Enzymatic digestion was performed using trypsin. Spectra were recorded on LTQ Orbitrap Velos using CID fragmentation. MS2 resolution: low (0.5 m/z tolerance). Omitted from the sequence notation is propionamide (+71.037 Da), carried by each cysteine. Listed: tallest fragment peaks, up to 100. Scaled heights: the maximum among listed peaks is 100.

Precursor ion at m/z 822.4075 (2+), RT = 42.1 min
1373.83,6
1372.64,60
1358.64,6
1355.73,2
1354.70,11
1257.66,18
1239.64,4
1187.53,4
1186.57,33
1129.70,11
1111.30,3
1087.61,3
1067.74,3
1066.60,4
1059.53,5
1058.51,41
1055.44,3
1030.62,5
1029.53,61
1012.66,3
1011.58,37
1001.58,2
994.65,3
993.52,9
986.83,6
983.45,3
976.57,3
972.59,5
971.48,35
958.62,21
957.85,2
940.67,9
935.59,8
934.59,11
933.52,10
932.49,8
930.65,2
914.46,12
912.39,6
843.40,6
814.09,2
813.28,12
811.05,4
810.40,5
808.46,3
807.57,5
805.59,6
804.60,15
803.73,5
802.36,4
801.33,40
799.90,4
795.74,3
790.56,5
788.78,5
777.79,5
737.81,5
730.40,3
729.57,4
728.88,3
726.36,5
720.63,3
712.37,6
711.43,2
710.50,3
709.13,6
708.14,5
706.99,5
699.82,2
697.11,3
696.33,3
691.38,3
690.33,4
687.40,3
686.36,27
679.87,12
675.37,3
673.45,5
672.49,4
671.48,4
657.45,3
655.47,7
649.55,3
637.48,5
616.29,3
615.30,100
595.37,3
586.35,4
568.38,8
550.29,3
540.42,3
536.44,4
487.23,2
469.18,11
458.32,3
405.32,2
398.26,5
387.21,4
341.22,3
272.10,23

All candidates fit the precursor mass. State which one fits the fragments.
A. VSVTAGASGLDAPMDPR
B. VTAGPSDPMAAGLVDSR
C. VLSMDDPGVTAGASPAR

Choice A, VSVTAGASGLDAPMDPR.

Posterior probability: 99%
Peak assignments:
y2	272.10
y5	615.30
y6	686.36
y7	801.33
y8	914.46
y9	971.48
y10	1058.51
y11	1129.70
y12	1186.57
y14	1358.64
y14(2+)	679.87
b5	458.32
b7	586.35
b8	673.45
b9	730.40
b10	843.40
b11	958.62
b12	1029.53
b15	1372.64
b7-18	568.38
b9-18	712.37
b12-18	1011.58
b15-18	1354.70
a6	487.23
a12	1001.58
b14 or y13	1257.66
prec-18(2+)	813.28
y5 M+1	616.29
y6 M+1	687.40
y7 M+1	802.36
y9 M+1	972.59
b12-18 M+1	1012.66
b12 M+1	1030.62
y10 M+1	1059.53
y12 M+1	1187.53
b15-18 M+1	1355.73
b15 M+1	1373.83